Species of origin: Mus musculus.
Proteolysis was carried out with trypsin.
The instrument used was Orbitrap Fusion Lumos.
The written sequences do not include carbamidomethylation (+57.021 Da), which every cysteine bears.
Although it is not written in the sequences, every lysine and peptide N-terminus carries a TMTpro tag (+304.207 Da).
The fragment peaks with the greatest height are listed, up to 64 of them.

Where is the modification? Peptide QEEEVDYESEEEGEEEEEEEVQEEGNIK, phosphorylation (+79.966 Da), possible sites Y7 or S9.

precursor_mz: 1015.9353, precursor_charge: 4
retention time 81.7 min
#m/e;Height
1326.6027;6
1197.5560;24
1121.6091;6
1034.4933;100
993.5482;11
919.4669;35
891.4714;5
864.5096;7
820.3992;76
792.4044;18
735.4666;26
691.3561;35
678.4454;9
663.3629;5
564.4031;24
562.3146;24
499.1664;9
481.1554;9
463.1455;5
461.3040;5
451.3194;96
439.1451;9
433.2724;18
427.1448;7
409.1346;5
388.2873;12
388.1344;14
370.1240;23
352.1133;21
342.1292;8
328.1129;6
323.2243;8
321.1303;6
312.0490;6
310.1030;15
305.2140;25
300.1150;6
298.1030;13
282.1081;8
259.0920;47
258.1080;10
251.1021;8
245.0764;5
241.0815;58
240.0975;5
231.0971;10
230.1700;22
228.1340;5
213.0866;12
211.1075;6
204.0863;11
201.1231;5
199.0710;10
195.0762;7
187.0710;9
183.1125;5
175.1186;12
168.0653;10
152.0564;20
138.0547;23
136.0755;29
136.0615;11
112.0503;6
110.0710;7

The modification lies on S9, hence QEEEVDYES(+79.97)EEEGEEEEEEEVQEEGNIK. It is S9, and not Y7, that fits b7 at 1197.5560 and b8 at 1326.6027.

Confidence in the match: 99%
Ion assignments:
mz,ion
136.0755,imm. Y
187.0710,int EG
228.1340,int VQ
231.0971,int EE-28
240.0975,int QE-18
241.0815,int EE-18
258.1080,int QE
259.0920,int EE
305.2140,intact tag
370.1240,int EEE-18
388.1344,int EEE
433.2724,b1
451.3194,y1
562.3146,b2
564.4031,y2
663.3629,a3
678.4454,y3
691.3561,b3
735.4666,y4
792.4044,a4
820.3992,b4
864.5096,y5
891.4714,a5
919.4669,b5
993.5482,y6
1034.4933,b6
1121.6091,y7
1197.5560,b7
1326.6027,b8